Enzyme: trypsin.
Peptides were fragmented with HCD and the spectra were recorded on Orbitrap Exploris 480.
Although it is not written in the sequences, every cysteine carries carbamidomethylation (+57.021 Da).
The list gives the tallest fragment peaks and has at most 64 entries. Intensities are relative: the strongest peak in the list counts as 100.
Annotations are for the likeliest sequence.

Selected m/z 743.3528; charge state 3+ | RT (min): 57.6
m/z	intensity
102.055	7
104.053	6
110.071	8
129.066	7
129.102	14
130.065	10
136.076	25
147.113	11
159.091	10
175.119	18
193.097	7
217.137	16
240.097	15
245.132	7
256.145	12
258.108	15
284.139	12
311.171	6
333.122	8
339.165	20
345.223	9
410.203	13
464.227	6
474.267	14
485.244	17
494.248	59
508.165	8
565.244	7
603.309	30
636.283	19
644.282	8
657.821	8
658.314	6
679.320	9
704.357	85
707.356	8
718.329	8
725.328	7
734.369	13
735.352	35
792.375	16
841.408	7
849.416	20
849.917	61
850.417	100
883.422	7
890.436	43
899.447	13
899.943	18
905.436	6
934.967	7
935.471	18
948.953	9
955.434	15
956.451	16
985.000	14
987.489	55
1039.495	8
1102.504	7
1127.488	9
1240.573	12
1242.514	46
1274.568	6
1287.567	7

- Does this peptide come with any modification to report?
  No modification to report.

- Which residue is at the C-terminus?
  Arginine, R.

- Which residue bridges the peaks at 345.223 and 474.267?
  Gap 129.044: glutamate (E), residue mass 129.043.

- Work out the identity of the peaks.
  - 175.119: y1
- 345.223: y3
- 474.267: y4
- 565.244: b5
- 636.283: b6
- 735.352: b7
- 792.375: b8
- 955.434: b9
- 1127.488: b11
- 1242.514: b12
- 948.953: y17-H2O^2+
- 718.329: b7-NH3
- 707.356: a7
- 102.055: immonium E
- 110.071: immonium H
- 136.076: immonium Y
- 159.091: immonium W

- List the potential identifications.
  1. ANQNHAVGYGDDPWTKEAVR (secure)

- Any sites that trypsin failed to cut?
  Yes, 1: after K16.

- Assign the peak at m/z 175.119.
  The peak at m/z 175.119 is the ion y1, which here means the last residue (R), charge 1+.

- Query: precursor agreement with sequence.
  From the calculated m/z, 743.3542, an error of -1.8 ppm follows.